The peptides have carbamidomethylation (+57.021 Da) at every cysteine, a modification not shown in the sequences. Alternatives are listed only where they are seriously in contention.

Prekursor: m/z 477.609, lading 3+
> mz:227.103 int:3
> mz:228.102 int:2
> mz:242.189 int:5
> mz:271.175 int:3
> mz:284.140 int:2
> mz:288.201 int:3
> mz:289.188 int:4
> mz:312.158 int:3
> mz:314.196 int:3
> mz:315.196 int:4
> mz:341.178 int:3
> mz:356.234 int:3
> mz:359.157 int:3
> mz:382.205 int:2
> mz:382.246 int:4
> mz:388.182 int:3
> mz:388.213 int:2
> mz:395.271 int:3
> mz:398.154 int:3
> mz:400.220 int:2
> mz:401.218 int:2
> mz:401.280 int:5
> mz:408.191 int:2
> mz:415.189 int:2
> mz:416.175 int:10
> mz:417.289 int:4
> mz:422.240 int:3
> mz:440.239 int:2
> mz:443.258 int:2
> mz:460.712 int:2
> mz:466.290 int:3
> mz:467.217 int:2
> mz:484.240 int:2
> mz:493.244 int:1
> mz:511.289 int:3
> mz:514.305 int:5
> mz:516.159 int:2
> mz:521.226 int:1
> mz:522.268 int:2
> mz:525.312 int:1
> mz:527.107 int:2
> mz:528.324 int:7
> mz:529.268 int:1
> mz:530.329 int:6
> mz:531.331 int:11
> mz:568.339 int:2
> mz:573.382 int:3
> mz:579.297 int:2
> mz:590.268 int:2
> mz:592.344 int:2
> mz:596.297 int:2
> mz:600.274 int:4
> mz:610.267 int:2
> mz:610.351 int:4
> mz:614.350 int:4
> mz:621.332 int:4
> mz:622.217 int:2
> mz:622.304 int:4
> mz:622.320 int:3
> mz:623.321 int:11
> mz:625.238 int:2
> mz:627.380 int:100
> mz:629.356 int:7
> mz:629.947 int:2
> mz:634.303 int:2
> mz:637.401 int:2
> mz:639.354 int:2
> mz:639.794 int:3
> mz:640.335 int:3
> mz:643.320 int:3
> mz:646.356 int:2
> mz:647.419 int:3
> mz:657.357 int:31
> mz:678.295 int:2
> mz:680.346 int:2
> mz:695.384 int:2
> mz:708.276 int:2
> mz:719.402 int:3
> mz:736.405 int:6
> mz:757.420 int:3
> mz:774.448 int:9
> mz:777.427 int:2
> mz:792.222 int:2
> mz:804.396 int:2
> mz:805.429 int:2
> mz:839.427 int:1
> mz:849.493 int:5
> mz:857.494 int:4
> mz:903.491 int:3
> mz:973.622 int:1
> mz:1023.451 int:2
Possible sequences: {"KLGTQEFPEILR": "90%"}
PTMs: none | Elemental formula: C65H107N17O19 | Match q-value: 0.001 | Specificity: one end was not made by the enzyme
Fragment ions: 288.20 (y2) | 401.28 (y3) | 530.33 (y4) | 627.38 (y5) | 314.20 (y5 2+) | 774.45 (y6) | 903.49 (y7) | 242.19 (b2) | 528.32 (b5) | 657.36 (b6) | 271.18 (y2-NH3) | 610.35 (y5-NH3) | 757.42 (y6-NH3) | 382.25 (b4-H2O) | 511.29 (b5-NH3) | 639.35 (b6-H2O) | 640.34 (b6-NH3) | 629.36 (a6) | 227.10 (int PE) | 359.16 (int TQE) | 400.22 (int LGTQ) | 416.18 (int GTQE)

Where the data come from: organism=Flavobacterium johnsoniae. For digestion, trypsin was used. What were the spectra measured on? timsTOF Pro.